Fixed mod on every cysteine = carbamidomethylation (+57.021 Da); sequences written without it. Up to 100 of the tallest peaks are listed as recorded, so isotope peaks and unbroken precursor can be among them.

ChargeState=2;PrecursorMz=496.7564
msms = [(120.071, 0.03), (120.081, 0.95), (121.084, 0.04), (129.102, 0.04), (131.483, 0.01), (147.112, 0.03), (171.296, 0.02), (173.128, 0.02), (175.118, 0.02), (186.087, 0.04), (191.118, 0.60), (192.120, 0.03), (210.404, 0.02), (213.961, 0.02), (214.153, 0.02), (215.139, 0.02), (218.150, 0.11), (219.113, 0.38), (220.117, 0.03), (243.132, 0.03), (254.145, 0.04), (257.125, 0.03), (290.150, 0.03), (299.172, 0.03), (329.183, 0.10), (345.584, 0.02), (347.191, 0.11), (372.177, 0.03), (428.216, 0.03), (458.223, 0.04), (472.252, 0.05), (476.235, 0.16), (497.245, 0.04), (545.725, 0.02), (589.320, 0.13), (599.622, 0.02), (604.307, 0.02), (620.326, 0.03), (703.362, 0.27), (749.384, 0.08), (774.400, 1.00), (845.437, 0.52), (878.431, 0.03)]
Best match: FAANLEEAK
Probability correct: 0.99
Calculated mass: 991.4975 Da
Error: +0.8 ppm
Backbone bonds with an ion: 8 of 8
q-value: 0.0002
Peak identities:
- 774.400: y(7)
- 120.081: imm F
- 191.118: a(2)
- 845.437: y(8)
- 219.113: b(2)
- 703.362: y(6)
- 476.235: y(4)
- 589.320: y(5)
- 347.191: y(3)
- 218.150: y(2)
- 329.183: y(3)-H2O
- 186.087: int AN
- 129.102: y(1)-H2O
- 121.084: imm F M+1
- 458.223: y(4)-H2O
- 257.125: int AAN
- 290.150: b(3)
- 147.112: y(1)
- 428.216: int ANLE
- 372.177: int LEE
- 192.120: a(2) M+1
- 243.132: int LE
- 299.172: int ANL
- 220.117: b(2) M+1
- 215.139: int LE-CO

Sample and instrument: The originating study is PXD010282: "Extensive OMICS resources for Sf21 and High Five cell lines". Species listed for the study: Spodoptera frugiperda and Trichoplusia ni. Conditions of this sample: strain: High Five; material: cells; extract: tryptic peptides, high pH reversed-phase prefractionated; method: MaxQuant Andromeda peak list, HCD FTMS. Digestion enzyme: trypsin. Note that fragments of known charge are reported as if singly charged.